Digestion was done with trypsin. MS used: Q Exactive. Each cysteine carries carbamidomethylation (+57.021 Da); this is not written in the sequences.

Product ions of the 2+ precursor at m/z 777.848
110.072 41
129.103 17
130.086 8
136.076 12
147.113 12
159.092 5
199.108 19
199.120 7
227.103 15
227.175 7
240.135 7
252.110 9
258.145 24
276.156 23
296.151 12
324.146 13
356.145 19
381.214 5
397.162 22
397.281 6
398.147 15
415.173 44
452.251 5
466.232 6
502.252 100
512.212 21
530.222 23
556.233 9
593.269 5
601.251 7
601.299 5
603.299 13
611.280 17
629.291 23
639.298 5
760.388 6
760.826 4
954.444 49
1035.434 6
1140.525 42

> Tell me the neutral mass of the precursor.
Multiplying (m/z − 1.00728) by 2 gives a neutral mass of 1553.681 Da.

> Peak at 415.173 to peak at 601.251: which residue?
Gap: 186.078 | Match: tryptophan (W) | Residue mass: 186.079

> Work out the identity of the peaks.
{"immonium H": 110.072, "y1-H2O": 129.103, "y1-NH3": 130.086, "immonium Y": 136.076, "y1": 147.113, "immonium W": 159.092, "int(TP)": 199.108, "int(PE)": 227.103, "int(NH)": 252.110, "y2-H2O": 258.145, "y2": 276.156, "int(HW-CO)": 296.151, "int(HW)": 324.146, "int(PEE)": 356.145, "b3-H2O": 397.162, "b3-NH3": 398.147, "b3": 415.173, "y4": 502.252, "b4": 601.251, "y5": 603.299, "y10^2": 639.298, "y8": 954.444, "b8-H2O": 1035.434, "y9": 1140.525}

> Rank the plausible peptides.
- YNHWSTYTPEEK (prob. 99%)

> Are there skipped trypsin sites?
No missed cleavages.

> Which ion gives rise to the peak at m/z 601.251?
That's b4 at m/z 601.251, in other words the first 4 residues (YNHW), charge 1+.